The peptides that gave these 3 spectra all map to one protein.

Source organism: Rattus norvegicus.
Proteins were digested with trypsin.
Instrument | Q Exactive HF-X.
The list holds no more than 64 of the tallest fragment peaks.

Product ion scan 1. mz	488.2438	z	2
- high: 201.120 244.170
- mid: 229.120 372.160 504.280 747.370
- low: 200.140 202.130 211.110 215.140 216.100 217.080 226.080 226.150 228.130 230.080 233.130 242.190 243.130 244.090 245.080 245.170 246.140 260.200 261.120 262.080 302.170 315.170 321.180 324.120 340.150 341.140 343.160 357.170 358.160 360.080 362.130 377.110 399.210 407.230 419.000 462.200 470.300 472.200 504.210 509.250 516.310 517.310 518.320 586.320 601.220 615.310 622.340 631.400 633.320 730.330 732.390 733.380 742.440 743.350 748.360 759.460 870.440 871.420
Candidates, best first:
  DLNEPYPK [98%]
Peak identities:
| m/z | ion |
|---|---|
| 244.17 | y2 |
| 407.23 | y3 |
| 504.28 | y4 |
| 633.32 | y5 |
| 747.37 | y6 |
| 229.12 | b2 |
| 343.16 | b3 |
| 472.20 | b4 |
| 615.31 | y5-H2O |
| 730.33 | y6-NH3 |
| 211.11 | b2-H2O |
| 201.12 | a2 |
| 315.17 | a3 |
| 504.21 | internal NEPY |

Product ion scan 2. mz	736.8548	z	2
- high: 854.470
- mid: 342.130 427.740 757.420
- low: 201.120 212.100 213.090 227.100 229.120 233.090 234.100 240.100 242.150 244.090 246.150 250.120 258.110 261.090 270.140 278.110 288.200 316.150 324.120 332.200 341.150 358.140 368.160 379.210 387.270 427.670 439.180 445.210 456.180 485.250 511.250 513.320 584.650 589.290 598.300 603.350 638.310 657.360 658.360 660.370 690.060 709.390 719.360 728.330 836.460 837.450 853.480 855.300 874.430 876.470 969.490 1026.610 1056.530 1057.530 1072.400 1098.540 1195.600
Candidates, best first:
  YNPEDPPGSEVLR [99%]
Peak identities:
| m/z | ion |
|---|---|
| 288.20 | y2 |
| 387.27 | y3 |
| 603.35 | y5 |
| 660.37 | y6 |
| 757.42 | y7 |
| 379.21 | y7^2 |
| 854.47 | y8 |
| 427.74 | y8^2 |
| 969.49 | y9 |
| 485.25 | y9^2 |
| 1098.54 | y10 |
| 1195.60 | y11 |
| 598.30 | y11^2 |
| 278.11 | b2 |
| 836.46 | y8-H2O |
| 837.45 | y8-NH3 |
| 589.29 | y11-H2O^2 |
| 261.09 | b2-NH3 |
| 358.14 | b3-NH3 |
| 250.12 | a2 |
| 728.33 | precursor-NH3^2 |
| 227.10 | internal PE |
| 316.15 | internal SEV |
| 324.12 | internal PED-H2O |
| 342.13 | internal PED |
| 439.18 | internal PEDP |

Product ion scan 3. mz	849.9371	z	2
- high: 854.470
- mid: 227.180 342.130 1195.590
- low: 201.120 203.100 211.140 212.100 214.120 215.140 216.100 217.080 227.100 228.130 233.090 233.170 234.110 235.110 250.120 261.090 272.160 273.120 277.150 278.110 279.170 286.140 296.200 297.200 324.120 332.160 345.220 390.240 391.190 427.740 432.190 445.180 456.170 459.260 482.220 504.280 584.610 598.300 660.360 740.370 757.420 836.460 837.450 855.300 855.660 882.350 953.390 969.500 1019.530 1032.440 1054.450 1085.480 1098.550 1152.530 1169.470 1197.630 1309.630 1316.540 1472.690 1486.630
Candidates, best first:
  LIYNPEDPPGSEVLR [99%]
Peak identities:
| m/z | ion |
|---|---|
| 660.36 | y6 |
| 757.42 | y7 |
| 854.47 | y8 |
| 427.74 | y8^2 |
| 969.50 | y9 |
| 1098.55 | y10 |
| 1195.59 | y11 |
| 598.30 | y11^2 |
| 1309.63 | y12 |
| 1472.69 | y13 |
| 390.24 | b3 |
| 504.28 | b4 |
| 836.46 | y8-H2O |
| 837.45 | y8-NH3 |
| 217.08 | internal SE |
| 227.10 | internal PE |
| 324.12 | internal PED-H2O |
| 342.13 | internal PED |
| 456.17 | internal NPED |

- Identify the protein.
  Serum paraoxonase/lactonase 3 (Pon3, Q68FP2).

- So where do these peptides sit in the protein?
  DLNEPYPK (89-96), LIYNPEDPPGSEVLR (291-305), YNPEDPPGSEVLR (293-305).

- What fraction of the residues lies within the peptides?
  The peptides cover 23 of the 354 residues, i.e. 6%.